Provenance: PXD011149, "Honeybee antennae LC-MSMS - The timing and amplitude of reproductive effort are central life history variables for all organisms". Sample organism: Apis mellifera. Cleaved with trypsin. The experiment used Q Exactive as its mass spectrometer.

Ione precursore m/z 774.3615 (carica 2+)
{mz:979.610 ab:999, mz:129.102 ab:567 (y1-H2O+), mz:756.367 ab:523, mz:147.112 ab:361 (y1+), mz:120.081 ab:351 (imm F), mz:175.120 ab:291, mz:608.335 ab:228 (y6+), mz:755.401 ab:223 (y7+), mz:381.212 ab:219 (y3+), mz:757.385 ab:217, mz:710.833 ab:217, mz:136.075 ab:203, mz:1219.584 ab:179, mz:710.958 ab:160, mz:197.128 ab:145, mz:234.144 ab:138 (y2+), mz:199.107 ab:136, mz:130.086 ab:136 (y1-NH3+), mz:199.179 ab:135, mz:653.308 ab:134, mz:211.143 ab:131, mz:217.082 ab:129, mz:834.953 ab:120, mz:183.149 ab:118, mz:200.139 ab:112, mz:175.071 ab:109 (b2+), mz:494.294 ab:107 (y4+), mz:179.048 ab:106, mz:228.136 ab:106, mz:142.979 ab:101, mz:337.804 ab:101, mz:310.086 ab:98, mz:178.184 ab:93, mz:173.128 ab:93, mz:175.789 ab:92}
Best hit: SSNSGSSWFGGLFSK [99%]
Mods: none
Theoretical neutral mass: 1546.7052 Da
Mass error: +2.1 ppm
Source protein: Uncharacterized protein LOC409888 isoform X1 (LOC409888, A0A7M7GMW6)
Species: Apis mellifera
Observed mass: 1546.708 Da